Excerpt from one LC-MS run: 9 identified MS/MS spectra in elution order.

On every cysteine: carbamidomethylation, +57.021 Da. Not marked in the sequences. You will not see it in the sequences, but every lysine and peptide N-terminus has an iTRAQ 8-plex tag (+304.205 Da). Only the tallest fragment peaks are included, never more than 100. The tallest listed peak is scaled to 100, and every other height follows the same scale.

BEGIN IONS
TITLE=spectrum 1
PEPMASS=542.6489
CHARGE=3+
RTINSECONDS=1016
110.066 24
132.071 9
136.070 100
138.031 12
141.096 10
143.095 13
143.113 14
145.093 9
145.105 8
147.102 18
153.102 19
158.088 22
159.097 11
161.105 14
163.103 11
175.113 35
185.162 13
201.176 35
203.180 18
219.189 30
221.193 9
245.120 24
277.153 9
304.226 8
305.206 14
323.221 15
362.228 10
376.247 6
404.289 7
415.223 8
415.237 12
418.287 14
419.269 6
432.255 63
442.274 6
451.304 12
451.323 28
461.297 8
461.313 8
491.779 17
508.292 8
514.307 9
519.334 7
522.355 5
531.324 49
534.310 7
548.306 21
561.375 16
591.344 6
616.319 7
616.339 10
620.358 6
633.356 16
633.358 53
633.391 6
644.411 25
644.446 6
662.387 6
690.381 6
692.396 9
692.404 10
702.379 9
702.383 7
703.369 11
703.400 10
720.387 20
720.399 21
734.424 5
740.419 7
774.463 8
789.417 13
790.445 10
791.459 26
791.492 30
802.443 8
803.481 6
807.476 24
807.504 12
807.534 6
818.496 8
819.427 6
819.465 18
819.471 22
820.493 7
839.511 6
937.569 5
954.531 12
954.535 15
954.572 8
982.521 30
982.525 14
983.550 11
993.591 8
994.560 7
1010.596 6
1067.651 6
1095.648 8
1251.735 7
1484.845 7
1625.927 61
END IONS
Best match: RGDSVYLVGLSR
Assignment confidence: almost certain
Mass error: +2.8 ppm
Cleavages seen: 7 of 11
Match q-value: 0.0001
Observed mass: 1624.925 Da
Ions assigned: 432.255 y(4) | 1625.927 prec | 633.358 b(3) | 531.324 y(5) | 644.411 y(6) | 245.120 y(2)-NH3 | 807.476 y(7) | 548.306 b(7)++ | 720.399 b(4) | 819.465 b(5) | 982.525 b(6) | 954.531 a(6) | 415.237 y(4)-NH3 | 703.369 b(4)-NH3 | 616.339 b(3)-NH3 | 790.445 y(7)-NH3 | 514.307 y(5)-NH3 | 692.396 a(4) | 802.443 b(5)-NH3 | 461.313 b(1) | 993.591 y(9) | 702.383 b(4)-H2O

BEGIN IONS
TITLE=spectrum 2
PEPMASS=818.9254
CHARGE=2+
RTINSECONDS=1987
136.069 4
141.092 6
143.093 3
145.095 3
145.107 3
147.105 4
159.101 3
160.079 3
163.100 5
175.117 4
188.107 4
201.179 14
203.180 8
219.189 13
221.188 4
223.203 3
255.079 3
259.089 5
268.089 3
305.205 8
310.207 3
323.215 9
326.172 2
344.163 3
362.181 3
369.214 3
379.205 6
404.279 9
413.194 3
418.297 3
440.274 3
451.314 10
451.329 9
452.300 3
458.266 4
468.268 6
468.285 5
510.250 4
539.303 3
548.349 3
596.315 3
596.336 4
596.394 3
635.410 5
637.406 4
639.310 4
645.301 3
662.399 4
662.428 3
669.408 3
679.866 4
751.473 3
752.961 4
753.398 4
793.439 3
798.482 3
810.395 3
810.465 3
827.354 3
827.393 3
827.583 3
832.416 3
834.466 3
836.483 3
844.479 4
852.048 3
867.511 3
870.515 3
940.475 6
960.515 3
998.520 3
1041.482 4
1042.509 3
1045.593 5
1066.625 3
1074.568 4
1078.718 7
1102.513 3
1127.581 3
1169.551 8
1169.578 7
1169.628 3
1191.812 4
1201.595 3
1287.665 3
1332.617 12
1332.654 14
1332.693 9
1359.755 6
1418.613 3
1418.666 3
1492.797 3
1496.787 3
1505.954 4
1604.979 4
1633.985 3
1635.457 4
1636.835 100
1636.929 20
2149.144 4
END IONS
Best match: YQTLGMEMGFR
Assignment confidence: highly likely
Mass error: +18.7 ppm
Cleavages seen: 7 of 10
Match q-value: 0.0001
Species: Arachis hypogaea
Observed mass: 1635.836 Da
Ions assigned: 1169.551 y(10) | 468.268 b(1) | 379.205 y(3) | 1041.482 y(9) | 596.336 b(2) | 175.117 y(1) | 510.250 y(4) | 440.274 a(1) | 998.520 b(6) | 1127.581 b(7) | 827.354 y(7) | 362.181 y(3)-NH3 | 810.395 prec-NH3++ | 793.439 b(4)-NH3 | 810.465 b(4)

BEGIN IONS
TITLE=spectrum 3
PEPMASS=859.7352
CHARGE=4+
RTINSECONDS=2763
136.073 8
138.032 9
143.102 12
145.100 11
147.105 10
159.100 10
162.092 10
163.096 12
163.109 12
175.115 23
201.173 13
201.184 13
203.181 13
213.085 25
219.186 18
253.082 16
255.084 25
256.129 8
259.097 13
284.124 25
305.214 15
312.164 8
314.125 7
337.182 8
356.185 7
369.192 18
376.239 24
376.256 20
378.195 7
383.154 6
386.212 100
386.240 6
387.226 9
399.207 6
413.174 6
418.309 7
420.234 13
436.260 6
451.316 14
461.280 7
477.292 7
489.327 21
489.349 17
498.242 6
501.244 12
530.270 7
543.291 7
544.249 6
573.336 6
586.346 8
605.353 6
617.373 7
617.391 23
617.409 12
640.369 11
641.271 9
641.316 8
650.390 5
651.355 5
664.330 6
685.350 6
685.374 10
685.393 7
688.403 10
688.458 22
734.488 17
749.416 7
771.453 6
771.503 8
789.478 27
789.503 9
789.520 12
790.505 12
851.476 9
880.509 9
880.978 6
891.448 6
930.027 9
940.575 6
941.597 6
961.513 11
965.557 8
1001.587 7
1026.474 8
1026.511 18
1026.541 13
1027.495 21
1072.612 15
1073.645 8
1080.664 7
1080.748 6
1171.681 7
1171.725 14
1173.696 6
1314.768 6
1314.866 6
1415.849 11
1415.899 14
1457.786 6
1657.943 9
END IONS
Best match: ALQATPDAVFSTAVTSLKPEDALDPNR
Assignment confidence: highly likely
Mass error: +17.7 ppm
Cleavages seen: 11 of 26
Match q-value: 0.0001
Observed mass: 3434.912 Da
Ions assigned: 386.212 y(3) | 789.478 b(5) | 284.124 int(PDA) | 617.391 b(3) | 489.327 b(2) | 376.256 b(1) | 369.192 y(3)-NH3 | 305.214 cleaved tag | 1072.612 b(8) | 501.244 y(4) | 685.374 y(6) | 930.027 y(14)++ | 1026.474 y(9) | 1171.681 b(9) | 771.453 b(5)-H2O

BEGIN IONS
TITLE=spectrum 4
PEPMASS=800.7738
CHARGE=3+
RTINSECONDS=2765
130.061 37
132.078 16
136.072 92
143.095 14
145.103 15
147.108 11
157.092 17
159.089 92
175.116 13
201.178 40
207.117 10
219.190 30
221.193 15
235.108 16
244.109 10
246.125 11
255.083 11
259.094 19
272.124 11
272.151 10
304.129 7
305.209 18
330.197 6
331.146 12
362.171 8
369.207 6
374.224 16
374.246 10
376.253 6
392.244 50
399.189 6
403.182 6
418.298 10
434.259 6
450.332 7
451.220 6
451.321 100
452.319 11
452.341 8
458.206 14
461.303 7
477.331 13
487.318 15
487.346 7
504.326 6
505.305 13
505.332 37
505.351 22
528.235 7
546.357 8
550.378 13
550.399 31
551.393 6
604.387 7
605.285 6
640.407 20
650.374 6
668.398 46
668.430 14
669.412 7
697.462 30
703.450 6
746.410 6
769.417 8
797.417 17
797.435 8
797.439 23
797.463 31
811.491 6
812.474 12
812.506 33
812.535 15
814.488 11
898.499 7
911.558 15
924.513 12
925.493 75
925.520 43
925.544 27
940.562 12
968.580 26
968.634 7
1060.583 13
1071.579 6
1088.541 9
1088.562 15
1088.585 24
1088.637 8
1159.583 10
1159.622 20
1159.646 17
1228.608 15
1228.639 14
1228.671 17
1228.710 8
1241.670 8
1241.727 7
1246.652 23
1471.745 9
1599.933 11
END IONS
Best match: SLYEQYASWGVDFVK
Assignment confidence: almost certain
Mass error: +15.5 ppm
Cleavages seen: 13 of 14
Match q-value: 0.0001
Observed mass: 2399.300 Da
Ions assigned: 451.321 y(1) | 925.493 b(5) | 392.244 b(1) | 668.398 b(3) | 505.332 b(2) | 697.462 y(3) | 968.580 y(6) | 640.407 a(3) | 1088.562 b(6) | 1228.608 b(8)-H2O | 911.558 y(5) | 487.318 b(2)-H2O | 458.206 int(WGVD) | 550.378 y(2) | 477.331 a(2) | 812.474 y(4) | 272.124 int(GVD) | 1159.583 b(7) | 1471.745 b(10)-H2O | 797.435 b(4) | 1241.670 y(8) | 362.171 int(VDF) | 650.374 b(3)-H2O

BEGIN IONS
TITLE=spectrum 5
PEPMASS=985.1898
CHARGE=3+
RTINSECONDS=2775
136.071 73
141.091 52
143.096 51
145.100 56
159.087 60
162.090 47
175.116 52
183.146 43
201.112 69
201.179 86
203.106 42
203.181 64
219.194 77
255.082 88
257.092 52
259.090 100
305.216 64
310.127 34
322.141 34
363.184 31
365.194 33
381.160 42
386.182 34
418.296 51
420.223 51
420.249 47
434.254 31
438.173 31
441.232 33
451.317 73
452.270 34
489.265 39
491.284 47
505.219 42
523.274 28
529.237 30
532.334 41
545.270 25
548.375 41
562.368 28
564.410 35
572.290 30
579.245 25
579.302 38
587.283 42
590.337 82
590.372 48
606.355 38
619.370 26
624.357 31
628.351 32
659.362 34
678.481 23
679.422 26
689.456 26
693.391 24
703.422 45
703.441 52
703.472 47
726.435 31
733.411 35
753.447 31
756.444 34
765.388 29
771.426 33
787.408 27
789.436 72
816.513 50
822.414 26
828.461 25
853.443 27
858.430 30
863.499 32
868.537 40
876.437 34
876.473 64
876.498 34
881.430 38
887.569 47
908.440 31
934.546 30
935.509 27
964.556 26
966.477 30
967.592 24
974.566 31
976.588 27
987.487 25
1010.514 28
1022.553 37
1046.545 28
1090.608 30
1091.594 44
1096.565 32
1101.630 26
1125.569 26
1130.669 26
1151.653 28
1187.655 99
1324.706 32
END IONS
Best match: DAVLLASQDM[Oxidation]SEWPTLSPLPSYGR
Assignment confidence: highly likely
Mass error: +21.3 ppm
Cleavages seen: 13 of 23
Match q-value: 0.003
Observed mass: 2952.548 Da
Ions assigned: 1187.655 y(11) | 590.337 b(3) | 789.436 y(7) | 876.473 y(8) | 305.216 cleaved tag | 175.116 y(1) | 816.513 b(5) | 420.249 b(1) | 887.569 b(6) | 491.284 b(2) | 703.422 b(4) | 579.302 y(5) | 771.426 y(7)-H2O | 974.566 b(7) | 858.430 y(8)-H2O | 1090.608 y(10)

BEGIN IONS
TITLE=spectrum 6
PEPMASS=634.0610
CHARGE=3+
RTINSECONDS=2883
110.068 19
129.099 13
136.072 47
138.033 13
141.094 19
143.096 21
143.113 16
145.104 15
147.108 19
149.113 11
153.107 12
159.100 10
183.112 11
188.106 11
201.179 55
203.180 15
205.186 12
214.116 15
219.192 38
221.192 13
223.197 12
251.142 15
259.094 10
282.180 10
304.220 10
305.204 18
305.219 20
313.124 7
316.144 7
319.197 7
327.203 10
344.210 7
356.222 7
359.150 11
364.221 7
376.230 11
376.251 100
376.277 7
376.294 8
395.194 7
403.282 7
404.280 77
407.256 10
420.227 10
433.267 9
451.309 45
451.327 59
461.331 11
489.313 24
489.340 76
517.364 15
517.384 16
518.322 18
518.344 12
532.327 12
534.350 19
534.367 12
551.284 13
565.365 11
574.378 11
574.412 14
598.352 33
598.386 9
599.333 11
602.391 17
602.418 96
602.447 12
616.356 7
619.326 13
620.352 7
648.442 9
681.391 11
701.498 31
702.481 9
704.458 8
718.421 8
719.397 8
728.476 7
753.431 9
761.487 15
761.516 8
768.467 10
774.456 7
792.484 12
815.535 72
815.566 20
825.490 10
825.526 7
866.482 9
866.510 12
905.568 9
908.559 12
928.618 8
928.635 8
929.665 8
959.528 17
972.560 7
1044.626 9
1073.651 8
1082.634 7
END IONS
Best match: AILVNIFGGIM[Oxidation]K
Assignment confidence: almost certain
Mass error: +7.1 ppm
Cleavages seen: 11 of 11
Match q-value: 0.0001
Observed mass: 1899.161 Da
Ions assigned: 376.251 b(1) | 602.418 b(3) | 489.340 b(2) | 815.535 b(5) | 451.327 y(1) | 598.352 y(2) | 701.498 b(4) | 761.487 y(5)-CH4SO | 574.412 a(3) | 908.559 y(6)-CH4SO | 461.331 a(2) | 768.467 y(4) | 825.490 y(5) | 327.203 int(LVN) | 928.618 b(6) | 356.222 y(3)++ | 972.560 y(6)

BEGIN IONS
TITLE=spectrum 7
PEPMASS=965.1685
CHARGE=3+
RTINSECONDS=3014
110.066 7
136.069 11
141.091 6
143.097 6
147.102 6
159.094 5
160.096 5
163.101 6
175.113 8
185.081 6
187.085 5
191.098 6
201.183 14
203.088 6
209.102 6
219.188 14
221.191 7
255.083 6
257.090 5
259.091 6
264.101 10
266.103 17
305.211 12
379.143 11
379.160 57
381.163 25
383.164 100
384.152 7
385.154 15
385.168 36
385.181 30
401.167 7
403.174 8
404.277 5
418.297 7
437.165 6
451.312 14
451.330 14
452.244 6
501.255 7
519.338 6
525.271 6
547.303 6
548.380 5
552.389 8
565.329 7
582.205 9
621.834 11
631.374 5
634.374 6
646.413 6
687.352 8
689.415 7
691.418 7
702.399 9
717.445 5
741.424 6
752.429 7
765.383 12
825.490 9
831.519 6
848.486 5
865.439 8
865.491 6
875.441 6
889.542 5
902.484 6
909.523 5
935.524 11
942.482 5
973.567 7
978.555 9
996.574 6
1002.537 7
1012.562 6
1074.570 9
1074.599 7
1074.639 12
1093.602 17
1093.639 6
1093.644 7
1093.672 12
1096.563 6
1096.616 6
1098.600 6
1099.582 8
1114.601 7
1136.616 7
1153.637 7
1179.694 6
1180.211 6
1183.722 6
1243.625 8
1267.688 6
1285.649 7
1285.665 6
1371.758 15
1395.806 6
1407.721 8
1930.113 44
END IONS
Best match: EAEMHVLQMIQDGEIYATINQR
Assignment confidence: highly likely
Mass error: +14.5 ppm
Cleavages seen: 9 of 21
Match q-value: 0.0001
Observed mass: 2892.484 Da
Ions assigned: 765.383 b(4) | 621.834 b(8)++ | 978.555 y(8) | 702.399 y(6) | 1407.721 y(12) | 687.352 b(9)++ | 865.439 b(12)++ | 1114.601 b(7) | 501.255 b(6)++ | 1096.563 b(16)++

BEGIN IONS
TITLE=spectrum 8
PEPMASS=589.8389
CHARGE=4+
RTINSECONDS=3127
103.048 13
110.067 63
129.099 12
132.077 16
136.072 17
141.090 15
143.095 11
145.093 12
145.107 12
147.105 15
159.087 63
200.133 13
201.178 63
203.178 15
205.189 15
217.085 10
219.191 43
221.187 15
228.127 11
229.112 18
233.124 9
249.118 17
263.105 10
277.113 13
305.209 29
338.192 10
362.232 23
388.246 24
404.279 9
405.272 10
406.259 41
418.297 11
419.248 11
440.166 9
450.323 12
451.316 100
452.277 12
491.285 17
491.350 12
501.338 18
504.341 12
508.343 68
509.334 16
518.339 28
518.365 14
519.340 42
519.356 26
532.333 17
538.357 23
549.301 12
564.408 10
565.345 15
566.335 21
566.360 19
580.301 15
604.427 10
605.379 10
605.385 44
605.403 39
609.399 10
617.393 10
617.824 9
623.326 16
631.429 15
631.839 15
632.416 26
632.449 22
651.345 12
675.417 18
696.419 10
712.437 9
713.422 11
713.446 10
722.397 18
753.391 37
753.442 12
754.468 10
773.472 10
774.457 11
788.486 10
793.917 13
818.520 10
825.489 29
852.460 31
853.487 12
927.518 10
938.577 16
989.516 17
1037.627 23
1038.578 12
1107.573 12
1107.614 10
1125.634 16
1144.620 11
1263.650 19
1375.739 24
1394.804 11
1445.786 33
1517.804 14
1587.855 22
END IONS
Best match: WFDVVSSHLAASFPGK
Assignment confidence: almost certain
Mass error: +18.1 ppm
Cleavages seen: 10 of 15
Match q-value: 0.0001
Species: Arachis hypogaea
Observed mass: 2355.326 Da
Ions assigned: 451.316 y(1) | 508.343 y(2) | 605.385 y(3) | 753.391 b(3) | 852.460 b(4) | 1375.739 b(9) | 491.285 b(1) | 631.839 b(8)++ | 1517.804 b(11) | 793.917 b(12)-H2O++ | 1107.573 b(7)-H2O | 1038.578 b(6)

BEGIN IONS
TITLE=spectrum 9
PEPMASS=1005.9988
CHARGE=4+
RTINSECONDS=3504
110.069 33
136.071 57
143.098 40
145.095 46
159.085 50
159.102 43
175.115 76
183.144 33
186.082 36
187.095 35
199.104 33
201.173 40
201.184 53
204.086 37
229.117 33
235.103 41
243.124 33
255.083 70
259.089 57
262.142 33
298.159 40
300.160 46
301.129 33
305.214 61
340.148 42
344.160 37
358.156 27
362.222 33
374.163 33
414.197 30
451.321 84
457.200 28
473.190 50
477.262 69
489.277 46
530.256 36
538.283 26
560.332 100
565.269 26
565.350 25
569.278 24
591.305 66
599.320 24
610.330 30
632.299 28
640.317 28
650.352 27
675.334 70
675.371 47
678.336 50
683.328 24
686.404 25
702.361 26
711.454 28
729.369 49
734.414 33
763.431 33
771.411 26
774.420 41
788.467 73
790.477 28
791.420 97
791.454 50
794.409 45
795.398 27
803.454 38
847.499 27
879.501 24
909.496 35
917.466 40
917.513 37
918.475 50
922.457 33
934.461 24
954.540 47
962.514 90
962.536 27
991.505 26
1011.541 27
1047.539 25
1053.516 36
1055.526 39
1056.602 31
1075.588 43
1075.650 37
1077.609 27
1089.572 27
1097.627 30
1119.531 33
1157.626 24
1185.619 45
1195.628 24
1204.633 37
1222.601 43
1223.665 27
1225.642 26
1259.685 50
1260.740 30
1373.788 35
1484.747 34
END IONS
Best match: GDNSLYGSSPIDYGHIEQWIDFSSMEIDANISR
Assignment confidence: highly likely
Mass error: +21.6 ppm
Cleavages seen: 8 of 32
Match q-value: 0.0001
Observed mass: 4019.966 Da
Ions assigned: 791.420 b(5) | 675.334 y(6) | 477.262 b(2) | 591.305 b(3) | 305.214 cleaved tag | 678.336 b(4) | 489.277 y(4) | 917.466 y(8) | 1119.531 b(18)++ | 110.069 imm H | 771.411 y(7)-NH3

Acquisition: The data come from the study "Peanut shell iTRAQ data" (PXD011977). The material is from Arachis hypogaea. Conditions of this sample: run type: fraction series; material: shell; extract: high-pH reversed-phase peptide fraction; itraq channels: mixed treatment conditions. The sample was digested using trypsin. Instrument = TripleTOF 5600.